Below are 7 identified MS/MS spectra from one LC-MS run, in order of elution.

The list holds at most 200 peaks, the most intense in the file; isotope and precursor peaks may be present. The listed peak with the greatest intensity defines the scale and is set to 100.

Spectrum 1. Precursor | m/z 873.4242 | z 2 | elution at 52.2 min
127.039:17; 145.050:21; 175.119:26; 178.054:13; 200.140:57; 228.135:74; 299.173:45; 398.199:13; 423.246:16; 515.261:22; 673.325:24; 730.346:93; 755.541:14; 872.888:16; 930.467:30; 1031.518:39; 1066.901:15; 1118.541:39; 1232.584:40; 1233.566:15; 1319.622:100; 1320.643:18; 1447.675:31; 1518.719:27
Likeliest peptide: NLAQSNSTTVGGTGPADR (confidence 0.99)
Matched intensity: 80%
Precursor neutral mass: 1744.834 Da
Fragment assignments:
| m/z | ion |
|---|---|
| 175.119 | y1 |
| 200.140 | a2 |
| 228.135 | b2 |
| 299.173 | b3 |
| 515.261 | y5 |
| 673.325 | y7 |
| 730.346 | y8 |
| 930.467 | y10 |
| 1031.518 | y11 |
| 1118.541 | y12 |
| 1232.584 | y13 |
| 1319.622 | y14 |
| 1447.675 | y15 |
| 1518.719 | y16 |

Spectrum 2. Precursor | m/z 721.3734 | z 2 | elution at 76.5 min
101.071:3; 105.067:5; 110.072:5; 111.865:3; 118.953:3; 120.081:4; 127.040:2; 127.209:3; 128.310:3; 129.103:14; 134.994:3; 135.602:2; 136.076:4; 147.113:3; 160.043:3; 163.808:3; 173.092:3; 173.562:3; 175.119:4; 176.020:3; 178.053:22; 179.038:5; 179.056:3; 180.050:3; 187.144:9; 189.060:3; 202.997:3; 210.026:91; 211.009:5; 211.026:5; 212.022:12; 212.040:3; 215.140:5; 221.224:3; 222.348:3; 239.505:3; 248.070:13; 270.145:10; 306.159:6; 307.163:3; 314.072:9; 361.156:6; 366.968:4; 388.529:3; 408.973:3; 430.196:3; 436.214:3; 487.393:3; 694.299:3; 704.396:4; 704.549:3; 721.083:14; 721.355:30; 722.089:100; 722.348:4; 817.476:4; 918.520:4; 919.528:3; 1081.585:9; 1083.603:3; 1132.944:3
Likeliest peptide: SC[Carbamidomethyl]LYTISNDIKK (confidence 0.90)
Matched intensity: 13%
Taxon: Arabidopsis thaliana
Precursor neutral mass: 1440.732 Da
Fragment assignments:
| m/z | ion |
|---|---|
| 129.103 | y1-H2O |
| 136.076 | immonium Y |
| 147.113 | y1 |
| 248.070 | b2 |
| 361.156 | b3 |
| 704.396 | y6 |
| 817.476 | y7 |
| 918.520 | y8 |
| 919.528 | y8 M+1 |
| 1081.585 | y9 |

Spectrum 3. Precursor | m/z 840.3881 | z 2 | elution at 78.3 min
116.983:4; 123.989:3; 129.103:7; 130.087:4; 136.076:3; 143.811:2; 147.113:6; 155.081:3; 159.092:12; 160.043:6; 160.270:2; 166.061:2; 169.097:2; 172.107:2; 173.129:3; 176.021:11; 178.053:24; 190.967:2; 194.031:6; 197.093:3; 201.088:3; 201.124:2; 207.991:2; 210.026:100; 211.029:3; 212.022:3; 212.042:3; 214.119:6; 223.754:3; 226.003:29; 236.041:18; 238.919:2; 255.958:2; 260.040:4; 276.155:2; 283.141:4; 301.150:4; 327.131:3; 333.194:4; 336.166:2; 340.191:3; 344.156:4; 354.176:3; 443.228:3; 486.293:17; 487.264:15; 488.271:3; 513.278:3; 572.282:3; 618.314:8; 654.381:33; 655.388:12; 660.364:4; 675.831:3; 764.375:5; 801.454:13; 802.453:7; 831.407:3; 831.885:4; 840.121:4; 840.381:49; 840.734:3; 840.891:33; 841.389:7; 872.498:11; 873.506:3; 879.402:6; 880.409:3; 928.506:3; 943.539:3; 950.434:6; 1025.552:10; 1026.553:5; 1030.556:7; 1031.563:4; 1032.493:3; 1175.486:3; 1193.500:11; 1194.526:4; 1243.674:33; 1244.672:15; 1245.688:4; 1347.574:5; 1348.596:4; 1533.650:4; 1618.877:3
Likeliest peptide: AEEDLRDNYSPGWK (confidence 0.90)
Matched intensity: 13%
Precursor neutral mass: 1678.762 Da
Fragment assignments:
| m/z | ion |
|---|---|
| 129.103 | y1-H2O |
| 130.087 | y1-NH3 |
| 136.076 | immonium Y |
| 147.113 | y1 |
| 159.092 | immonium W |
| 201.088 | b2 |
| 333.194 | y2 |
| 487.264 | y4 |
| 488.271 | y4 M+1 |
| 618.314 | y10++ |
| 675.831 | y11++ |
| 831.885 | parent-NH3++ |
| 1175.486 | b10-H2O |
| 1193.500 | b10 |
| 1347.574 | b12 |
| 1533.650 | b13 |

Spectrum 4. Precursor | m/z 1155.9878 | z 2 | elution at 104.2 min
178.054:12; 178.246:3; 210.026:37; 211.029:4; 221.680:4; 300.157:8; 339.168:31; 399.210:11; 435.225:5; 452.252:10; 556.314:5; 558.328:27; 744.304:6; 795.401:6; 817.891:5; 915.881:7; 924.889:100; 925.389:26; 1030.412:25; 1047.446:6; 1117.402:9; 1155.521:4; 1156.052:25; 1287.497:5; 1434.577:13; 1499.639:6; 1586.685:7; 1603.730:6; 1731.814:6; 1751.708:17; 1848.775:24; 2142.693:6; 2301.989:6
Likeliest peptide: EIGYPPGYFAVEEDDDDHSR (confidence 0.90)
Matched intensity: 48%
Precursor neutral mass: 2309.961 Da
Fragment assignments:
| m/z | ion |
|---|---|
| 300.157 | b3 |
| 399.210 | y3 |
| 744.304 | y6 |
| 915.881 | y16-H2O++ |
| 924.889 | y16++ |
| 925.389 | y16++ M+1 |
| 1117.402 | y9 |
| 1287.497 | y11 |
| 1434.577 | y12 |
| 1751.708 | y15 |
| 1848.775 | y16 |

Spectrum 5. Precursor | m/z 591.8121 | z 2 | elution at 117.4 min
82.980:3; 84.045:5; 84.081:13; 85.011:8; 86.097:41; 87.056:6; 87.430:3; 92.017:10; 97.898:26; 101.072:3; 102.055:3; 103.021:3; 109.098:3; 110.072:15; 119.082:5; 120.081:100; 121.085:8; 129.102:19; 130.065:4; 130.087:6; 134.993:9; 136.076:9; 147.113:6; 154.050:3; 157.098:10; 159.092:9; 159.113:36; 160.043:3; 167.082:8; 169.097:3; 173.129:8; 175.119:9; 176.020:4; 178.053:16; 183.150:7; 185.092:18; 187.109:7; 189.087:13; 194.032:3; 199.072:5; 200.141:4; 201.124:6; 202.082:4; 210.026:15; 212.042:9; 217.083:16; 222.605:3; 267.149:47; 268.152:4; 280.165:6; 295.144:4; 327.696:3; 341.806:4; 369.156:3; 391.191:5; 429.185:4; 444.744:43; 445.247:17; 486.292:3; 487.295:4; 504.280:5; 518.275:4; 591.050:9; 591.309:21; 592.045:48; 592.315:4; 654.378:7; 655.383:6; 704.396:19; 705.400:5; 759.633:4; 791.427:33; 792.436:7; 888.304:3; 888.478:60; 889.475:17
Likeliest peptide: FFPSLSLSER (confidence 0.99)
Matched intensity: 56%
Precursor neutral mass: 1181.610 Da
Fragment assignments:
| m/z | ion |
|---|---|
| 84.045 | immonium E-H2O |
| 86.097 | immonium L/I |
| 102.055 | immonium E |
| 120.081 | immonium F |
| 121.085 | immonium F M+1 |
| 157.098 | int PS-CO |
| 167.082 | int PS-H2O |
| 173.129 | int SL-CO |
| 175.119 | y1 |
| 185.092 | int PS |
| 189.087 | int SE-CO |
| 199.072 | int SE-H2O |
| 201.124 | int SL |
| 217.083 | int SE |
| 267.149 | a2 |
| 268.152 | a2 M+1 |
| 295.144 | b2 |
| 391.191 | y3 |
| 444.744 | y8++ |
| 445.247 | int FPSL |
| 504.280 | y4 |
| 518.275 | y9++ |
| 704.396 | y6 |
| 705.400 | y6 M+1 |
| 791.427 | y7 |
| 792.436 | y7 M+1 |
| 888.478 | y8 |
| 889.475 | y8 M+1 |

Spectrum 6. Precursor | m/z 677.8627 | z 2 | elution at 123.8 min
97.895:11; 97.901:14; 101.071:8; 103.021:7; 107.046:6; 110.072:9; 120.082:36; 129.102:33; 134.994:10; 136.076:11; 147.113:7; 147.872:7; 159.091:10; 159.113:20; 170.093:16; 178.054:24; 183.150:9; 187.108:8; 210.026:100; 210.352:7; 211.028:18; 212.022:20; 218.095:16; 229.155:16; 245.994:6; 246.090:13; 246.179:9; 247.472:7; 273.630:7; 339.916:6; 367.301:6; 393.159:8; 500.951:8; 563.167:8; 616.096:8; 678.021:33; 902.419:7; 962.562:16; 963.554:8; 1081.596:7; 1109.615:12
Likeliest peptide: NMFNFDLVKVK (confidence 0.90)
Matched intensity: 28%
Precursor neutral mass: 1353.711 Da
Fragment assignments:
| m/z | ion |
|---|---|
| 120.082 | immonium F |
| 129.102 | y1-H2O |
| 147.113 | y1 |
| 218.095 | a2 |
| 229.155 | y2-NH3 |
| 246.090 | b2 |
| 246.179 | y2 |
| 393.159 | b3 |
| 962.562 | y8 |
| 1109.615 | y9 |

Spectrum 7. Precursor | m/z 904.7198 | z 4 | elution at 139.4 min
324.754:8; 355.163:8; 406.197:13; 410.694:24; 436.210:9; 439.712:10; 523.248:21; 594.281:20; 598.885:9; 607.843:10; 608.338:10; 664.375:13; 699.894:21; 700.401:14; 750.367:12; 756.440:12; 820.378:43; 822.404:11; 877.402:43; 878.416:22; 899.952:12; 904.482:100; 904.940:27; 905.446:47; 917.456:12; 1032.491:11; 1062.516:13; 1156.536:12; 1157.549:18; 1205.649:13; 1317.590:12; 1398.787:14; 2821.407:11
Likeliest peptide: YLELKPILDELAILEAEQKAEEAEGPEASSSSR (confidence 0.90)
Matched intensity: 44%
Precursor neutral mass: 3614.850 Da
Fragment assignments:
| m/z | ion |
|---|---|
| 355.163 | int AEGP |
| 406.197 | b3 |
| 410.694 | y8++ |
| 436.210 | y4 |
| 523.248 | y5 |
| 594.281 | y6 |
| 607.843 | b10++ |
| 664.375 | b11++ |
| 699.894 | b12++ |
| 700.401 | b12++ M+1 |
| 756.440 | b13++ |
| 820.378 | y8 |
| 877.402 | y9 |
| 1205.649 | b21++ |
| 1398.787 | b12 |

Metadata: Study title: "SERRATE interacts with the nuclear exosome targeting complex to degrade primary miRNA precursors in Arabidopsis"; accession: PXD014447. Sample origin: Arabidopsis thaliana. Digestion was done with trypsin. Acquisition was done on Q Exactive.